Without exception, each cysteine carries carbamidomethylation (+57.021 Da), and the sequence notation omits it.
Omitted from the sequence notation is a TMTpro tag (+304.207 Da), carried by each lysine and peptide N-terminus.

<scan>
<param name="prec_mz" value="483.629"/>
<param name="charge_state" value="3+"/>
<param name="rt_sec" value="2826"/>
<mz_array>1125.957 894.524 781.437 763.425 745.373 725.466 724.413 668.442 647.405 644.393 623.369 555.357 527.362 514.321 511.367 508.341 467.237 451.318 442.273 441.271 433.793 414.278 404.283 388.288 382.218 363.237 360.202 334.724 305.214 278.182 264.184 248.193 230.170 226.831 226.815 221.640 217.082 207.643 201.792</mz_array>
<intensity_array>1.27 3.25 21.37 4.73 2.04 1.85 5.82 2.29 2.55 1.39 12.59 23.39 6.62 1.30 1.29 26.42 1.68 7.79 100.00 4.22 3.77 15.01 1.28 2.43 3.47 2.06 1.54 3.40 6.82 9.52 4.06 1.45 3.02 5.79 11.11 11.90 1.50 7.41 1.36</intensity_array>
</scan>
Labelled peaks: y(1) = 451.318; y(2) = 508.341; y(3) = 623.369; y(4) = 724.413; y(5) = 781.437; y(6) = 894.524; b(1) = 442.273; b(1)^2 = 221.640; b(2) = 555.357; b(2)^2 = 278.182; b(3) = 668.442; b(3)^2 = 334.724; b(4) = 725.466; b(4)^2 = 363.237; y(5)-H2O = 763.425; y(5)-H2O^2 = 382.218; a(1) = 414.278; a(2) = 527.362; int TD = 217.082; cleaved tag = 305.214
Top candidate: HILGTDGK, 0.99
Elemental formula: C52[13C]14H111N13[15N]4O18
Calculated monoisotopic mass: 1447.8644 Da
Matched intensity: 82%
Bond coverage: 7 of 7
Neutral mass: 1447.865 Da

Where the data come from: The digestion used trypsin. Note that the instrument was Orbitrap Fusion Lumos.